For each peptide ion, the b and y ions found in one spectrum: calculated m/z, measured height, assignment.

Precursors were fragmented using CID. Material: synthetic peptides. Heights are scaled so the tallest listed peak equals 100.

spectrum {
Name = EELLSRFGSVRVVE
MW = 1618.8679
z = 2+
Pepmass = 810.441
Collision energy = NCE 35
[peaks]
> {681.399, 100} y12^2
> {745.420, 85} y7
> {637.846, 49} b11^2
> {736.915, 39} b13^2
> {892.489, 26} y8
> {1118.584, 26} b10
> {687.380, 21} b12^2
> {728.394, 15} b6
> {601.367, 5} y5
> {688.399, 5} y6
> {259.092, 4} b2
> {372.177, 4} b3
> {502.298, 4} y4
> {624.857, 4} y11^2
> {875.462, 4} b7
> {932.484, 3} b8
> {1019.516, 3} b9
> {1135.622, 3} y10
> {466.745, 2} b8^2
> {485.261, 2} b4
> {524.799, 2} y9^2
> {559.796, 2} b10^2
> {568.315, 2} y10^2
> {572.293, 1} b5
}

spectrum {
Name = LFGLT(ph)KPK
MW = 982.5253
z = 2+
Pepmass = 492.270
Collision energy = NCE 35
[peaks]
> {723.380, 100} y6
> {435.728, 51} y7^2
> {261.160, 42} b2
> {362.194, 14} y6^2
> {372.261, 14} y3
> {318.181, 12} b3
> {244.166, 11} y2
> {740.374, 9} b6
> {553.275, 7} y4
> {870.448, 5} y7
> {431.265, 4} b4
> {666.359, 3} y5
> {612.279, 1} b5
> {837.427, 1} b7
}

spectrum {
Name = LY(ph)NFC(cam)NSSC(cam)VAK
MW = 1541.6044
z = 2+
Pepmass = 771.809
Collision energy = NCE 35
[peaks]
> {925.387, 100} y8
> {1186.498, 77} y10
> {618.232, 50} b4
> {1072.455, 50} y9
> {471.164, 40} b3
> {357.121, 39} b2
> {651.313, 38} y6
> {564.281, 31} y5
> {765.356, 31} y7
> {1396.506, 23} b11
> {477.249, 17} y4
> {892.306, 17} b6
> {715.267, 15} y11^2
> {1325.469, 13} b10
> {979.338, 11} b7
> {317.218, 6} y3
> {1066.370, 4} b8
> {1226.401, 4} b9
> {383.182, 3} y7^2
> {218.150, 2} y2
> {536.731, 2} y9^2
> {593.753, 2} y10^2
> {778.263, 2} b5
> {1429.528, 1} y11
}

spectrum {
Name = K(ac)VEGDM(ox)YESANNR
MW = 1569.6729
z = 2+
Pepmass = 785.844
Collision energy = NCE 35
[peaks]
> {1301.506, 100} y11
> {690.317, 99} y6
> {561.274, 88} y5
> {1172.464, 77} y10
> {403.205, 50} y3
> {270.181, 38} b2
> {853.380, 37} y7
> {1000.415, 35} y8
> {399.224, 33} b3
> {474.242, 32} y4
> {1010.414, 31} b8
> {1168.483, 30} b10
> {641.766, 28} b11^2
> {571.272, 27} b5
> {698.788, 24} b12^2
> {881.371, 24} b7
> {651.257, 21} y11^2
> {456.245, 20} b4
> {1115.442, 20} y9
> {718.308, 16} b6
> {1396.568, 15} b12
> {1097.446, 13} b9
> {289.162, 11} y2
> {500.711, 10} y8^2
> {359.657, 9} b6^2
> {1282.526, 8} b11
> {345.662, 5} y6^2
> {427.194, 4} y7^2
> {441.189, 4} b7^2
> {549.226, 4} b9^2
> {558.225, 2} y9^2
> {1400.575, 2} y12
}

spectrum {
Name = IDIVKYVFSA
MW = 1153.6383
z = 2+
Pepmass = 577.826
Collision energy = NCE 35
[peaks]
> {569.366, 100} b5
> {831.497, 65} b7
> {926.535, 65} y8
> {533.303, 62} b9^2
> {978.566, 59} b8
> {714.382, 53} y6
> {324.155, 47} y3
> {813.451, 47} y7
> {463.771, 29} y8^2
> {441.271, 26} b4
> {521.284, 26} y9^2
> {177.087, 18} y2
> {229.118, 18} b2
> {342.202, 15} b3
> {423.224, 15} y4
> {732.429, 12} b6
> {407.229, 9} y7^2
> {586.287, 9} y5
> {1041.562, 6} y9
> {489.787, 3} b8^2
> {1065.598, 3} b9
}

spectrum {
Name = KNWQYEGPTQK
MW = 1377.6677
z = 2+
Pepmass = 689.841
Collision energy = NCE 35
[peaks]
> {530.293, 100} y5
> {1250.580, 88} y10
> {822.399, 74} y7
> {1136.537, 62} y9
> {849.389, 46} b6
> {659.336, 36} y6
> {950.458, 31} y8
> {1232.569, 25} b10
> {1104.511, 14} b9
> {473.272, 13} y4
> {906.410, 13} b7
> {429.224, 12} b3
> {411.703, 9} y7^2
> {720.346, 9} b5
> {625.794, 8} y10^2
> {557.283, 7} b4
> {616.788, 7} b10^2
> {243.145, 6} b2
> {275.171, 5} y2
> {552.759, 4} b9^2
> {376.219, 3} y3
> {568.772, 3} y9^2
> {1003.463, 2} b8
> {265.650, 1} y5^2
}

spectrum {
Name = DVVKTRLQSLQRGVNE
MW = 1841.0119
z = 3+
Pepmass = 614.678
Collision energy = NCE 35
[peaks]
> {764.931, 100} y13^2
> {814.466, 88} y14^2
> {700.884, 73} y12^2
> {815.437, 25} y7
> {702.353, 19} y6
> {543.314, 13} b5
> {790.965, 9} b14^2
> {570.840, 8} b10^2
> {215.103, 7} b2
> {741.431, 7} b13^2
> {847.987, 7} b15^2
> {902.469, 5} y8
> {572.309, 4} y10^2
> {650.360, 4} y11^2
> {574.294, 3} y5
> {262.103, 2} y2
> {314.171, 2} b3
> {350.211, 2} b6^2
> {470.782, 2} b8^2
> {514.298, 2} b9^2
> {634.870, 1} b11^2
> {712.920, 1} b12^2
}

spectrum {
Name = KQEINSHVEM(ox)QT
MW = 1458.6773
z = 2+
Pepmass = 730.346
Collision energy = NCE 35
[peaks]
> {670.817, 100} b11^2
> {936.490, 47} b8
> {1065.532, 30} b9
> {837.421, 23} b7
> {606.788, 21} b10^2
> {961.404, 15} y8
> {1212.568, 14} b10
> {847.361, 13} y7
> {700.362, 10} b6
> {760.329, 10} y6
> {1203.531, 10} y10
> {395.159, 9} y3
> {1074.488, 8} y9
> {499.287, 7} b4
> {666.298, 7} y11^2
> {524.202, 6} y4
> {623.271, 6} y5
> {613.330, 5} b5
> {1331.590, 5} y11
> {248.124, 4} y2
> {533.270, 4} b9^2
> {481.206, 3} y8^2
> {257.161, 2} b2
> {386.203, 2} b3
> {468.749, 2} b8^2
> {424.184, 1} y7^2
}

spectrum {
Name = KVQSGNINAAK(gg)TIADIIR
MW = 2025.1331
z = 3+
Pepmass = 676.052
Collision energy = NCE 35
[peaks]
> {801.483, 100} y7
> {587.351, 66} y5
> {700.435, 45} y6
> {983.527, 34} b10
> {522.314, 31} y8^2
> {613.336, 31} b11^2
> {949.526, 29} y17^2
> {516.314, 28} y4
> {912.490, 22} b9
> {401.287, 21} y3
> {1043.621, 19} y8
> {456.749, 18} b9^2
> {663.860, 18} b12^2
> {557.833, 17} y9^2
> {841.453, 16} b8
> {727.410, 15} b7
> {755.920, 14} b14^2
> {869.976, 14} b16^2
> {720.402, 13} b13^2
> {835.963, 12} y15^2
> {593.351, 10} y10^2
> {899.992, 10} y16^2
> {926.518, 9} b17^2
> {813.434, 7} b15^2
> {1114.658, 7} y9
> {288.203, 6} y2
> {650.373, 6} y11^2
> {706.915, 6} y12^2
> {356.229, 5} b3
> {614.326, 5} b6
> {228.171, 3} b2
> {492.267, 3} b10^2
> {500.283, 3} b5
> {763.936, 3} y13^2
> {1185.695, 3} y10
> {421.230, 2} b8^2
> {443.261, 2} b4
> {792.447, 2} y14^2
> {350.721, 1} y6^2
> {364.208, 1} b7^2
> {1225.665, 1} b11
> {1299.738, 1} y11
}

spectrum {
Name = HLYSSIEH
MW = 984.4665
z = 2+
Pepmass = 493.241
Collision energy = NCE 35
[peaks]
> {485.235, 100} y4
> {735.331, 72} y6
> {251.150, 44} b2
> {830.404, 30} b7
> {848.415, 16} y7
> {156.077, 13} y1
> {572.267, 10} y5
> {414.214, 8} b3
> {285.119, 5} y2
> {701.362, 5} b6
> {368.169, 2} y6^2
> {398.203, 2} y3
> {588.278, 2} b5
> {415.706, 1} b7^2
}

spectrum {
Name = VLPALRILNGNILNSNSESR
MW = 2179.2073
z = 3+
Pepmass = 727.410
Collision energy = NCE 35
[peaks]
> {984.535, 100} y18^2
> {906.428, 29} y8
> {793.344, 28} y7
> {637.901, 25} b12^2
> {652.813, 14} y12^2
> {694.443, 12} b13^2
> {679.301, 11} y6
> {876.603, 11} b8
> {581.359, 8} b11^2
> {709.355, 8} y13^2
> {794.980, 6} b15^2
> {478.226, 5} y4
> {592.269, 5} y5
> {751.464, 5} b14^2
> {960.039, 5} b18^2
> {990.646, 5} b9
> {453.717, 3} y8^2
> {595.792, 3} y11^2
> {763.519, 3} b7
> {843.948, 3} y15^2
> {852.002, 3} b16^2
> {895.518, 3} b17^2
> {1161.710, 3} b11
> {1274.794, 3} b12
> {213.160, 2} b2
> {262.151, 2} y2
> {438.805, 2} b8^2
> {510.259, 2} y9^2
> {900.490, 2} y16^2
> {936.008, 2} y17^2
> {1003.555, 2} b19^2
> {1019.512, 2} y9
> {1304.619, 2} y12
}